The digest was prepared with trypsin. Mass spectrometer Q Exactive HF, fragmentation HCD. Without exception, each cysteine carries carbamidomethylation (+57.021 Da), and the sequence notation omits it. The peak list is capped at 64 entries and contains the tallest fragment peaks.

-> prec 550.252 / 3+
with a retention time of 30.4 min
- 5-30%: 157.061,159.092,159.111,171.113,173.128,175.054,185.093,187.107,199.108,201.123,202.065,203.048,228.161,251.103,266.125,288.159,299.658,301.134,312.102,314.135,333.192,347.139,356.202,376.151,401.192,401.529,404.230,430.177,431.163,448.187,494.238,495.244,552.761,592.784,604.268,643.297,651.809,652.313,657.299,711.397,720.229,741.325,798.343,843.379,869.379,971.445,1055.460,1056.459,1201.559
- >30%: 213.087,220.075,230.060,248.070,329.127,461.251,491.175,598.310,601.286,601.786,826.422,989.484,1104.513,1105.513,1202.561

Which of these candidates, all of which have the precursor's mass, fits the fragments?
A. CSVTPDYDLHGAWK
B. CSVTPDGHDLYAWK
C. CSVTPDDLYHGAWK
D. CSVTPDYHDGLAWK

A: CSVTPDYDLHGAWK.

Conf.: 99%
Labelled peaks:
159.092: imm W
171.113: int TP-CO
173.128: int VT-CO
185.093: int PD-CO
187.107: int SV
199.108: int TP
201.123: int VT
213.087: int PD
220.075: a2
230.060: b2-H2O
248.070: b2
266.125: int HGA
299.658: y5(2+)
314.135: int TPD
329.127: b3-H2O
333.192: y2
347.139: b3
356.202: y6(2+)
376.151: int PDY
404.230: y3
430.177: b4-H2O
448.187: b4
461.251: y4
491.175: int PDYD
495.244: y8(2+)
552.761: y9(2+)
598.310: y5
601.286: y10(2+)
601.786: y10(2+) 13C
643.297: y11-NH3(2+)
651.809: y11(2+)
652.313: y11(2+) 13C
711.397: y6
741.325: int PDYDLH
826.422: y7
989.484: y8
1104.513: y9
1105.513: y9 13C
1201.559: y10
1202.561: y10 13C